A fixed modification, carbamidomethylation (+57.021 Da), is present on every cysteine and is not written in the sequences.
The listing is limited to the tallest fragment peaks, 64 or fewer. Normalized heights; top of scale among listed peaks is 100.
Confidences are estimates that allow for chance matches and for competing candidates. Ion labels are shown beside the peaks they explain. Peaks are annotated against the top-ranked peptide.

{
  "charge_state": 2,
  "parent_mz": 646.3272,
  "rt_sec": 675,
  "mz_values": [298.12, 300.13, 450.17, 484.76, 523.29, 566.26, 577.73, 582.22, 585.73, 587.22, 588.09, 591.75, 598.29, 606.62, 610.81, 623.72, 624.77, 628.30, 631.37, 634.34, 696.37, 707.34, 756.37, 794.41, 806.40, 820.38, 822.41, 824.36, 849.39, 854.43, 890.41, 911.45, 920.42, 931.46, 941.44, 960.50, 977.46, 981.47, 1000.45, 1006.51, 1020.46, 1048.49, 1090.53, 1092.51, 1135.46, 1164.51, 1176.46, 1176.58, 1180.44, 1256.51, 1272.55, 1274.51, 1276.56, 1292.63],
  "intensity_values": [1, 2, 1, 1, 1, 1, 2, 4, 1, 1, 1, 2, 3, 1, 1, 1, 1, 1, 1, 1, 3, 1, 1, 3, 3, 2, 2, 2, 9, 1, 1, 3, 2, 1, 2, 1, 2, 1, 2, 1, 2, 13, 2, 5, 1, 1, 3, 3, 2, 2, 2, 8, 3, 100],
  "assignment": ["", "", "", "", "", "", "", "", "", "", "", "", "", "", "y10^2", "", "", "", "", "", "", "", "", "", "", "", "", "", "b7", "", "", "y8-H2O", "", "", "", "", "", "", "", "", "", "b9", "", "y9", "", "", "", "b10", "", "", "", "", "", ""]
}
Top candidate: AKYDEEIAQKP
Assignment confidence: 99%
PTMs: none
Chemical formula: C57H90N14O20
Calculated mass: 1290.6456 Da
Error: -4.4 ppm
Bonds covered: 5 of 10
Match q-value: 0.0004
Protein: threonine--tRNA ligase (PDIGIT_LOCUS12153, A0A9W4UN39)
Protein's organism: Periconia digitata
Order not shown by the fragments: Y3-I7, A8-Q9

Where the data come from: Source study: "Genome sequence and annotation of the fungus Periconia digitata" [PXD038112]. Species sampled: Periconia digitata. Sample conditions: strain: Y3 (CNCM I-4278); material: mycelium. The enzyme used for digestion was trypsin. Acquisition was done on timsTOF Pro.